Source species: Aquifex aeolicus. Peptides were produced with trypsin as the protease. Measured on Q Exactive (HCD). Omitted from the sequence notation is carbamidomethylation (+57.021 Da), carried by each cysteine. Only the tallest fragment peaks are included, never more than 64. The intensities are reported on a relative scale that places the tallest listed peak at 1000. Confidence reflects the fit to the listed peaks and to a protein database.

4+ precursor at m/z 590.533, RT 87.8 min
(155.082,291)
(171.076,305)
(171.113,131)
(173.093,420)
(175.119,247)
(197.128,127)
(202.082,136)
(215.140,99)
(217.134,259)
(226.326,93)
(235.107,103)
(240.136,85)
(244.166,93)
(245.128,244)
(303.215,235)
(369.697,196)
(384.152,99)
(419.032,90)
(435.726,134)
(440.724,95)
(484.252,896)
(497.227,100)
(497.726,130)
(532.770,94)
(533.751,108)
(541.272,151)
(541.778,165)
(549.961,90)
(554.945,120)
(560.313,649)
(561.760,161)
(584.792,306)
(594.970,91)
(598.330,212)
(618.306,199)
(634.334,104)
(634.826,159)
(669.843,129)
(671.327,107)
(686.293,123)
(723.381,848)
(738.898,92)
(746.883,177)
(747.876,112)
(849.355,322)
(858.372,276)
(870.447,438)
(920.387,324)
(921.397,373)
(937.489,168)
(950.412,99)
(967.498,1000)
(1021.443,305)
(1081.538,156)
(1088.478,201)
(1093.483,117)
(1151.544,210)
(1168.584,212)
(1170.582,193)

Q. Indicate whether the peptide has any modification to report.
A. No, none to report.

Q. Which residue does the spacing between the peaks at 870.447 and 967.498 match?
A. That is a gap of 97.051, so it matches proline (P) (residue mass 97.053).

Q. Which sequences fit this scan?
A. ATAADHAGYYAVSNPFYGAEKR [almost certain, 99%]

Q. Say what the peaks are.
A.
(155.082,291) b_2-H2O
(171.076,305) ?
(171.113,131) int. AV
(173.093,420) b_2
(175.119,247) y_1
(197.128,127) ?
(202.082,136) int. SN
(215.140,99) ?
(217.134,259) int. PF-CO
(226.326,93) ?
(235.107,103) int. YA
(240.136,85) ?
(244.166,93) ?
(245.128,244) int. PF
(303.215,235) y_2
(369.697,196) ?
(384.152,99) int. GYY
(419.032,90) ?
(435.726,134) y_7^2
(440.724,95) ?
(484.252,896) y_8^2
(497.227,100) ?
(497.726,130) ?
(532.770,94) y_9-NH3^2
(533.751,108) ?
(541.272,151) y_9^2
(541.778,165) y_9^2 M+1
(549.961,90) ?
(554.945,120) ?
(560.313,649) y_5
(561.760,161) ?
(584.792,306) y_10^2
(594.970,91) ?
(598.330,212) ?
(618.306,199) ?
(634.334,104) y_11^2
(634.826,159) ?
(669.843,129) y_12^2
(671.327,107) ?
(686.293,123) ?
(723.381,848) y_6
(738.898,92) ?
(746.883,177) ?
(747.876,112) ?
(849.355,322) ?
(858.372,276) b_9
(870.447,438) y_7
(920.387,324) b_18-NH3^2
(921.397,373) ?
(937.489,168) ?
(950.412,99) ?
(967.498,1000) y_8
(1021.443,305) b_10
(1081.538,156) y_9
(1088.478,201) ?
(1093.483,117) ?
(1151.544,210) y_10-NH3
(1168.584,212) y_10
(1170.582,193) ?

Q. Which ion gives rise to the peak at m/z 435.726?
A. The ion observed at m/z 435.726 is y_7^2. It represents the last 7 residues (FYGAEKR), charge 2+.